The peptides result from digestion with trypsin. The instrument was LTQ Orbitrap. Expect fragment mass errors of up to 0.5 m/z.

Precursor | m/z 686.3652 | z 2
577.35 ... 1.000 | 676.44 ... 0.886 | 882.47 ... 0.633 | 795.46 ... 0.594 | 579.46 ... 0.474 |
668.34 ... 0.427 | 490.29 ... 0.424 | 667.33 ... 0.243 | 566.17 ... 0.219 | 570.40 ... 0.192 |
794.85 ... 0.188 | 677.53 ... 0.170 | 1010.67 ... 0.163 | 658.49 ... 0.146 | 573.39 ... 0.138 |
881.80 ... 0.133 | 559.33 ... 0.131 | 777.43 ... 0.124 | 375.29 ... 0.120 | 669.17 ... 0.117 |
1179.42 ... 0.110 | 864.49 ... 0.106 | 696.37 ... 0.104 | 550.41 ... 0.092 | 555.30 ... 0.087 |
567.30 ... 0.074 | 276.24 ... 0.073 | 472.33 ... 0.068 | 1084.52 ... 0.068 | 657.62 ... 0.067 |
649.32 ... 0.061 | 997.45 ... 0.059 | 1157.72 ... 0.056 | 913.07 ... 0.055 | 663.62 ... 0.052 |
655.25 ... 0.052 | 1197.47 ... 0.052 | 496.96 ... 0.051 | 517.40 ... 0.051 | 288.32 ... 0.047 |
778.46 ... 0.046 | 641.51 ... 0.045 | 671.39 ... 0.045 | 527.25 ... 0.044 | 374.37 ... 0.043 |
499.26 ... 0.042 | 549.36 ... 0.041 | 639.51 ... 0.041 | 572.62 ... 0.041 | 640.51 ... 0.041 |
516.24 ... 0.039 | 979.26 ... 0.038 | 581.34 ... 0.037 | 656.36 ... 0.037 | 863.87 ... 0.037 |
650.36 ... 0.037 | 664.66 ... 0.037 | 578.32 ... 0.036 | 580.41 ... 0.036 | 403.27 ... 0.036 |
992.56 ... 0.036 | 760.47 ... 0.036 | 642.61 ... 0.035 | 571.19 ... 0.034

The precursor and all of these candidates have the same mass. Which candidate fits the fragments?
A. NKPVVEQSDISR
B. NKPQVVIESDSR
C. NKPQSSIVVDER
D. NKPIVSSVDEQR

A

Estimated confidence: strong, 90%
Fragment annotation:
- 577.35: y5
- 882.47: b8
- 795.46: b7
- 490.29: y4
- 667.33: b6
- 559.33: y5-H2O
- 777.43: b7-H2O
- 375.29: y3
- 864.49: b8-H2O
- 472.33: y4-H2O
- 649.32: b6-H2O
- 997.45: b9
- 578.32: y5 isotope